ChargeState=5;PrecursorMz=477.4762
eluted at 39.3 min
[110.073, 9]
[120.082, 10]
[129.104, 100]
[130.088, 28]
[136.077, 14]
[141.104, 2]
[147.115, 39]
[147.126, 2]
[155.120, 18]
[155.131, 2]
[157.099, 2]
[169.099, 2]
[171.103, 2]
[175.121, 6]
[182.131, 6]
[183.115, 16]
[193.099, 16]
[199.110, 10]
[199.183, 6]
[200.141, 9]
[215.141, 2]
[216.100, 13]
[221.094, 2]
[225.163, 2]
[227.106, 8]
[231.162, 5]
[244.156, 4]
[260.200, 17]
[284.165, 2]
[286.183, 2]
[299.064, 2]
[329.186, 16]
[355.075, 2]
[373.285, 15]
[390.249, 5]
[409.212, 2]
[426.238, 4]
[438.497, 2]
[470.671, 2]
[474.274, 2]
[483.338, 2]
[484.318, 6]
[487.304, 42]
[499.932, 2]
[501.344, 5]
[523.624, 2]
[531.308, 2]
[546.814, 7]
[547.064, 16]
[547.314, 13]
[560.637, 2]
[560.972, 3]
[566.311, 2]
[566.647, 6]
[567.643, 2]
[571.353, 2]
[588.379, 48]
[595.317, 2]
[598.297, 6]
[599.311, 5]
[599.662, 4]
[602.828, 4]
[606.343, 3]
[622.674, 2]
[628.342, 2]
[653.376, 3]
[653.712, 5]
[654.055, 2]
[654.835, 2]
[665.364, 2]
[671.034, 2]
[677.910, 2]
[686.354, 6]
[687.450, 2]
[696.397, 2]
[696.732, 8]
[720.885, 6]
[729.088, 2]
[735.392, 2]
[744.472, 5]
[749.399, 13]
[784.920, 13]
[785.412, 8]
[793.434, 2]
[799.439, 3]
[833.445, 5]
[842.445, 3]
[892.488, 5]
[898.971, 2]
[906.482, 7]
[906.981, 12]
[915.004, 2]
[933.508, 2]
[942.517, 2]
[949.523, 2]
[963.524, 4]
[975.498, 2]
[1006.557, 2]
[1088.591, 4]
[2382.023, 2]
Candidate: KAPEINRGYFARVHGVSQLIK
Confidence in the match: 0.99
PTMs: none; Chemical formula: C108H175N33O28; Calculated monoisotopic mass: 2382.3284 Da; Intensity explained: 51%; Protein: Leucine carboxyl methyltransferase 1 (LCMT1, Q9UIC8); Location: 62-82; Residues whose order the peaks leave open: K1-A2, I5-Y9, F10-H14
Peak annotations:
* 147.115 = y1
* 260.200 = y2
* 373.285 = y3
* 501.344 = y4
* 588.379 = y5
* 687.450 = y6
* 744.472 = y7
* 677.910 = y12(2+)
* 653.376 = y17(3+)
* 696.397 = y18(3+)
* 200.141 = b2
* 426.238 = b4
* 566.311 = b15(3+)
* 628.342 = b17(3+)
* 671.034 = b18(3+)
* 129.104 = y1-18
* 130.088 = y1-17
* 483.338 = y4-18
* 484.318 = y4-17
* 571.353 = y5-17
* 286.183 = y5-17(2+)
* 182.131 = b2-18
* 183.115 = b2-17
* 409.212 = b4-17
* 933.508 = b17-17(2+)
* 329.186 = internal-SQL
* 110.073 = imm. H
* 120.082 = imm. F
* 136.077 = imm. Y
* 653.712 = y17(3+) M+1

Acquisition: Species sampled: Homo sapiens. The proteins had been digested by trypsin. The fragmentation method was HCD.